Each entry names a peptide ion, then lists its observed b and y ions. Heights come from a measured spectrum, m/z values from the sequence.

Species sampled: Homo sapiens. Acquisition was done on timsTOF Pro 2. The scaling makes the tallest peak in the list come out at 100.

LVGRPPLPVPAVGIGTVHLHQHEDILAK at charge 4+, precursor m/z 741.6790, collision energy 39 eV
415.766, int 94.2 b8++
426.282, int 59.7 b4+
444.318, int 47.6 y4+
465.300, int 76.7 b9++
545.786, int 65.5 y9++
670.857, int 60.7 y11++
720.391, int 62.6 y12++
733.472, int 46.6 b7+
770.915, int 88.3 y13++
799.426, int 100.0 y14++
884.479, int 63.1 y16++
929.593, int 64.6 b9+
934.013, int 91.3 y17++
953.505, int 27.2 y8+
969.531, int 63.6 y18++
1018.058, int 70.4 y19++
1090.564, int 40.3 y9+
1097.683, int 34.5 b11+
1116.118, int 86.9 y21++
1203.648, int 25.7 y10+
1340.707, int 24.3 y11+
1347.764, int 48.0 y25++
1439.775, int 25.7 y12+

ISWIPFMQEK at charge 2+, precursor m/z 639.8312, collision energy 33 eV
387.203, int 39.2 b3+
500.287, int 29.7 b4+
535.254, int 13.4 y4+
682.323, int 21.9 y5+
779.376, int 100.0 y6+
892.460, int 24.3 y7+
1078.539, int 12.8 y8+
1165.571, int 31.4 y9+

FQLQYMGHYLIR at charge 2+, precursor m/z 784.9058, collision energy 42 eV
276.134, int 100.0 b2+
389.218, int 57.0 b3+
401.287, int 73.3 y3+
517.277, int 67.3 b4+
564.350, int 41.8 y4+
680.340, int 80.6 b5+
701.409, int 67.9 y5+
758.431, int 37.6 y6+
811.381, int 38.8 b6+
889.471, int 73.9 y7+
1052.535, int 81.2 y8+
1180.593, int 55.2 y9+
1293.677, int 59.4 y10+
1394.693, int 61.2 b11+

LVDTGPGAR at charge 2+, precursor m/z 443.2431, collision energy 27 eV
303.178, int 72.5 y3+
328.187, int 38.7 b3+
457.252, int 36.3 y5+
558.299, int 59.2 y6+
673.326, int 100.0 y7+
772.395, int 47.1 y8+

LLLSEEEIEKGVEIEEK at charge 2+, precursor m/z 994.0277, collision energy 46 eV
518.282, int 100.0 y4+
647.325, int 91.7 y5+
803.415, int 80.6 y7+
931.509, int 93.5 y8+
1060.552, int 95.4 y9+
1302.679, int 51.9 y11+
1340.731, int 62.1 b12+
1469.773, int 71.3 b13+

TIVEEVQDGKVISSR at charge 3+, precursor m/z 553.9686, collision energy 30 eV
431.243, int 10.0 y8++
462.267, int 52.8 y4+
495.272, int 32.7 y9++
544.807, int 30.5 y10++
609.328, int 62.5 y11++
656.361, int 53.2 b12++
673.849, int 52.4 y12++
723.383, int 100.0 y13++
746.452, int 23.0 y7+
861.479, int 69.1 y8+
989.537, int 38.7 y9+
1346.691, int 24.5 y12+

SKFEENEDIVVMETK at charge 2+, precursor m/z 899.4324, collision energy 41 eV
377.203, int 38.6 y3+
492.245, int 9.9 b4+
508.244, int 100.0 y4+
607.312, int 90.1 y5+
819.464, int 87.1 y7+
979.400, int 75.2 b8+
1092.484, int 49.5 b9+

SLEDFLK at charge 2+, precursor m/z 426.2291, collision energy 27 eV
407.265, int 88.1 y3+
445.193, int 28.6 b4+
522.292, int 39.5 y4+
651.335, int 100.0 y5+
764.419, int 58.6 y6+

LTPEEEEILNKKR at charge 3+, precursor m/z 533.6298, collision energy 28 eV
515.306, int 100.0 y8++
545.352, int 54.8 y4+
579.828, int 56.2 y9++
692.875, int 96.8 y11++
743.399, int 96.8 y12++
900.562, int 71.6 y7+

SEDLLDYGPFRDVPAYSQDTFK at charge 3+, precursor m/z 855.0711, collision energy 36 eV
217.082, int 38.1 b2+
332.109, int 46.0 b3+
395.229, int 40.6 y3+
445.193, int 42.5 b4+
510.256, int 10.2 y4+
528.753, int 54.9 y9++
558.277, int 31.7 b5+
638.314, int 50.8 y5+
647.309, int 89.2 b11++
673.304, int 40.0 b6+
704.823, int 41.3 b12++
713.852, int 62.2 y12++
725.346, int 55.2 y6+
754.357, int 67.9 b13++
802.883, int 41.3 b14++
835.912, int 28.6 y14++
836.367, int 20.9 b7+
838.402, int 42.8 b15++
864.423, int 20.6 y15++
888.410, int 34.9 y7+
893.389, int 46.0 b8+
919.933, int 36.5 b16++
945.955, int 41.3 y16++
1003.468, int 69.8 y17++
1056.500, int 80.0 y9+
1060.010, int 41.6 y18++
1084.992, int 51.4 b19++
1116.552, int 26.0 y19++
1174.066, int 100.0 y20++
1408.638, int 33.3 b12+
1507.706, int 14.6 b13+

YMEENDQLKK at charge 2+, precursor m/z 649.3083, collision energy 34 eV
275.208, int 39.5 y2+
295.111, int 100.0 b2+
388.292, int 57.6 y3+
424.154, int 45.8 b3+
516.350, int 25.1 y4+
553.196, int 53.1 b4+
631.377, int 29.5 y5+
667.239, int 48.3 b5+
745.420, int 40.2 y6+
782.266, int 39.5 b6+
874.463, int 69.0 y7+
1003.505, int 23.2 y8+
1134.546, int 45.0 y9+
1151.504, int 9.2 b9+

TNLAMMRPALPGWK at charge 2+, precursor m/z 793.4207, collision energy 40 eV
216.098, int 65.4 b2+
390.214, int 70.8 y3+
487.266, int 100.0 y4+
600.350, int 32.2 y5+
671.388, int 68.8 y6+
768.440, int 36.1 y7+
818.401, int 89.3 b7+
1099.575, int 70.3 b10+
1186.622, int 18.1 y10+
1253.649, int 81.4 b12+

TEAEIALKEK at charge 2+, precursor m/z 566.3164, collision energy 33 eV
231.098, int 47.4 b2+
302.135, int 63.8 b3+
404.250, int 41.8 y3+
431.177, int 53.0 b4+
517.334, int 44.8 y4+
588.372, int 37.1 y5+
615.298, int 57.3 b6+
701.456, int 45.3 y6+
830.498, int 43.1 y7+
901.535, int 100.0 y8+
985.520, int 30.6 b9+
1030.578, int 48.7 y9+

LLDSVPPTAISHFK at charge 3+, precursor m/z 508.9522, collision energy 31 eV
342.202, int 59.9 b3+
450.751, int 82.6 y8++
499.277, int 100.0 y9++
528.303, int 45.3 b5+
631.356, int 30.7 y5+
702.393, int 52.8 y6+
706.383, int 32.5 y13++
803.441, int 27.4 y7+
900.494, int 86.8 y8+
997.547, int 58.5 y9+
1096.615, int 12.3 y10+